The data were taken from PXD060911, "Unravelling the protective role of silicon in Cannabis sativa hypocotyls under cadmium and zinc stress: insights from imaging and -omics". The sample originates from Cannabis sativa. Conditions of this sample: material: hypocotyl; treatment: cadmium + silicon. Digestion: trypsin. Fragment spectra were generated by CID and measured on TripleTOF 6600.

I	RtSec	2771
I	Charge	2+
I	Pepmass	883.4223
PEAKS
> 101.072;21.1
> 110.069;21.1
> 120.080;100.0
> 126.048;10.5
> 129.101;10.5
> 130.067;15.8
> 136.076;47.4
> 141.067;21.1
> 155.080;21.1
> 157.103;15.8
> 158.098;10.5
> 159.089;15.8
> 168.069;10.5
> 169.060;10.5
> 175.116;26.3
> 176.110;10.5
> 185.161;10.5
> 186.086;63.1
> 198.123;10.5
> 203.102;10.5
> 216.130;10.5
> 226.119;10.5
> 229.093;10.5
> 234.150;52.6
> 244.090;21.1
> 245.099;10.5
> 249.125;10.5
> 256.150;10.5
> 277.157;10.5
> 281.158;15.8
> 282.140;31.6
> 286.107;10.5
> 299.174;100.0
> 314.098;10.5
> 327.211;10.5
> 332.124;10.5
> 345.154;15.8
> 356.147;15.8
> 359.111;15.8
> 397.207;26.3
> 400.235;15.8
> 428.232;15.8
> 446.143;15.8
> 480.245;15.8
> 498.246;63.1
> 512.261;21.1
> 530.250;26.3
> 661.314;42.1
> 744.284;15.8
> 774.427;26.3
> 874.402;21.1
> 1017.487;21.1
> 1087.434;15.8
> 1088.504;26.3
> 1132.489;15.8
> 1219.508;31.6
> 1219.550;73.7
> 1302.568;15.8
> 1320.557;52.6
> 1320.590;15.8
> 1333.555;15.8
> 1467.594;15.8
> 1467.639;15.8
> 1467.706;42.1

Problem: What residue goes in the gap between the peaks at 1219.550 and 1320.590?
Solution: The peaks are 101.040 apart, matching threonine (T) with residue mass 101.048.

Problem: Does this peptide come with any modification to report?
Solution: Modifications to report: none.

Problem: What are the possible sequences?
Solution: {"QGLFTSDQDLYTYSK": "99%"}

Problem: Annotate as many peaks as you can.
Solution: y3 397.21, y4 498.25, y5 661.31, y8 1017.49, y10 1219.55, y11 1320.59, y12 1467.64, b2 186.09, b3 299.17, y1-H2O 129.10, y2-H2O 216.13, y4-H2O 480.25, y11-H2O 1302.57, b2-NH3 169.06, b3-H2O 281.16, b3-NH3 282.14, b4-H2O 428.23, b5-NH3 530.25, b10-NH3 1088.50, a1 101.07, prec-H2O^2 874.40, int. DQ 244.09, imm(F) 120.08, imm(Y) 136.08

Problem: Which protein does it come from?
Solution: peroxidase (G4B88_014973, A0A7J6F093), residues 143 to 157 (shared; other genes: 2).

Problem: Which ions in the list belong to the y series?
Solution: y3, y4, y5, y8, y10, y11 and y12.